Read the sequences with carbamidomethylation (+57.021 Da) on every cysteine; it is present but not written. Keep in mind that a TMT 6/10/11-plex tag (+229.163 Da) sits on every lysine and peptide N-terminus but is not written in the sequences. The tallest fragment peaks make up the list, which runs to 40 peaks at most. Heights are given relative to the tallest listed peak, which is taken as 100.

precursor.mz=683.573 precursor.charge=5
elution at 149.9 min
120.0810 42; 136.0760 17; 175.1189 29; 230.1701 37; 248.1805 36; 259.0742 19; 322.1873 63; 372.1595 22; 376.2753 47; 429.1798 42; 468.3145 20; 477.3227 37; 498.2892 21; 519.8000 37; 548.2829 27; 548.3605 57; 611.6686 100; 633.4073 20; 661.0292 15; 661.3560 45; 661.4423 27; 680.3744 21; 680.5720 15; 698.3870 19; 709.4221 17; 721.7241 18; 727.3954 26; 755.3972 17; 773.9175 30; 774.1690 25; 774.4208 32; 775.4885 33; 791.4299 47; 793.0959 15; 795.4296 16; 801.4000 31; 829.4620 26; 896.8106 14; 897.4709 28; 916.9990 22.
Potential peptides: {"RVPGSPTNLANRQPDFISFGLVGGRPEFR": 0.90}
Modified residues: only the fixed ones
Molecular formula: C150[13C]4H242N45[15N]O42
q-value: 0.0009
Species: Homo sapiens
Observed mass: 3412.829 Da
Peak labels:
| m/z | ion |
|---|---|
| 120.0810 | imm. F |
| 175.1189 | y(1) |
| 230.1701 | intact tag |
| 322.1873 | y(2) |
| 468.3145 | b(2)-NH3 |
| 498.2892 | b(12)+++ |
| 519.8000 | b(8)++ |
| 548.2829 | y(4) |
| 611.6686 | b(15)+++ |
| 661.3560 | y(12)++ |
| 698.3870 | b(17)+++ |
| 709.4221 | b(5)-NH3 |
| 727.3954 | b(18)+++ |
| 791.4299 | y(14)++ |
| 795.4296 | b(20)+++ |
| 801.4000 | y(7)-NH3 |
| 896.8106 | y(24)+++ |
| 897.4709 | y(16)++ |
| 916.9990 | b(15)++ |

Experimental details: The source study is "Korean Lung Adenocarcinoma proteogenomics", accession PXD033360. The origin of the sample is Homo sapiens. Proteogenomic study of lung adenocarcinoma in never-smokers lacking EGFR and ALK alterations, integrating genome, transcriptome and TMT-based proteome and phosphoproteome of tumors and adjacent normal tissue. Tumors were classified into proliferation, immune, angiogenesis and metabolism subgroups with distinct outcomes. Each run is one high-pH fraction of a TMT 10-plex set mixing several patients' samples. Recorded for this sample: material: lung tissue; clinical group: never-smoker lung adenocarcinoma without EGFR or ALK alteration; extract: tryptic peptides, high-pH reversed-phase fraction, global proteome; fraction: 14. Protease: trypsin. Tandem mass spectra were obtained on Q Exactive by means of HCD fragmentation.